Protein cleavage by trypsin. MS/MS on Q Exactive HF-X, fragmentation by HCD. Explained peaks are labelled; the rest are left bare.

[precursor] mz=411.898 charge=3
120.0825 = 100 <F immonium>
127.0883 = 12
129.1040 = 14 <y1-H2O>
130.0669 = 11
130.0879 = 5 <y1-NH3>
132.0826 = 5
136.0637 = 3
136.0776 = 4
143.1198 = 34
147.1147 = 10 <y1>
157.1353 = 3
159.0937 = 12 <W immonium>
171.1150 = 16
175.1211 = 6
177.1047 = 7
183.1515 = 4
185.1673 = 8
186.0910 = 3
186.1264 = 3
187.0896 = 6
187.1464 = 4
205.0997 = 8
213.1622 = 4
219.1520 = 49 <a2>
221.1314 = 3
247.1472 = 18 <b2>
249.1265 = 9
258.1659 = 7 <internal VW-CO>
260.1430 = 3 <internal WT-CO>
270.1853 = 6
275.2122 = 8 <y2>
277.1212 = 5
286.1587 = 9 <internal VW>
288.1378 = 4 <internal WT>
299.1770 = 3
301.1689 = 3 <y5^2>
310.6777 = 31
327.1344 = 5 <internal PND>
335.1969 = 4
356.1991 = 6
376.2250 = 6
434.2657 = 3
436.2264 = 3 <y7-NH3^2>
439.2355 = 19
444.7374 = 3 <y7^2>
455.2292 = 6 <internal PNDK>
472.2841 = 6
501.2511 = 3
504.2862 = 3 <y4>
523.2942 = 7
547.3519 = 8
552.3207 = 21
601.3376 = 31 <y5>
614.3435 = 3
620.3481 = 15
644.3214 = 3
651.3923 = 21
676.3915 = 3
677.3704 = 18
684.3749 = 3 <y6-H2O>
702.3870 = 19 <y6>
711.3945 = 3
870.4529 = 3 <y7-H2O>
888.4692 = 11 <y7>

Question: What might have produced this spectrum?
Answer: VFVWTPNDKK 99%

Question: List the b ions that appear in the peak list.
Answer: b2.

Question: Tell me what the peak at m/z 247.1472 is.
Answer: It is b2 at m/z 247.1472: the first 2 residues (VF), charge 1+.